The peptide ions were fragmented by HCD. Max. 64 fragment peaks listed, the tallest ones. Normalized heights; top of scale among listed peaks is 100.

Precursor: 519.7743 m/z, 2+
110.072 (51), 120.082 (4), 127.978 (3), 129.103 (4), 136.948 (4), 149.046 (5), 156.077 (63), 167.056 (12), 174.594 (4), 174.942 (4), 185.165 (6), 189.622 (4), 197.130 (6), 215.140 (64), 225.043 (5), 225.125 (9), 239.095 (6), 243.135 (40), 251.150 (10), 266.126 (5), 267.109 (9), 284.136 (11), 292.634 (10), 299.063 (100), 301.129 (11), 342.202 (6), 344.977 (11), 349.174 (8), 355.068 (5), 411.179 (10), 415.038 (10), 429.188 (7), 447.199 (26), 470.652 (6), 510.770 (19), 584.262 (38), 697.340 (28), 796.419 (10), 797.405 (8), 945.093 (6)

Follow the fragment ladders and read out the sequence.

Since the precursor at m/z 519.7743 has charge 2+, its neutral mass is 1037.534 Da.

y ions, from the C-terminus, starting at water plus a proton (19.018):
y1 156.077: +137.059 = H
y2 284.136: +128.059 = Q
y3 447.199: +163.063 = Y
y4 584.262: +137.063 = H
y5 697.340: +113.078 = L/I
y6 796.419: +99.079 = V
MH+ exceeds the last y ion by 242.12, corresponding to perhaps E + L/I, or K + N (order unknown)

The b-ion series, read from the N-terminus, with a start of 1.007 (one proton):
b2 243.135: +242.128 = perhaps E + L/I, or K + N (order unknown)
b3 342.202: +99.067 = V

These singly charged ions give only part of the sequence: [gap 242.128]VLHYQH. L = Leu or Ile.

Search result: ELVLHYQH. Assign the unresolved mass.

242.128 Da is EL, whose residues add up to 242.127.
Calculated mass 1037.529 Da; observed 1037.534 Da.

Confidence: 99%
Ions assigned: 215.140 [a2]; 156.077 [y1]; 110.072 [immonium H]; 243.135 [b2]; 584.262 [y4]; 697.340 [y5]; 447.199 [y3]; 510.770 [precursor-H2O^2]; 284.136 [y2]; 301.129 [int(HY)]; 292.634 [y4^2]; 796.419 [y6]; 251.150 [int(LH)]; 267.109 [y2-NH3]; 225.125 [b2-H2O]; 349.174 [y5^2]; 429.188 [y3-H2O]; 342.202 [b3]; 266.126 [y2-H2O]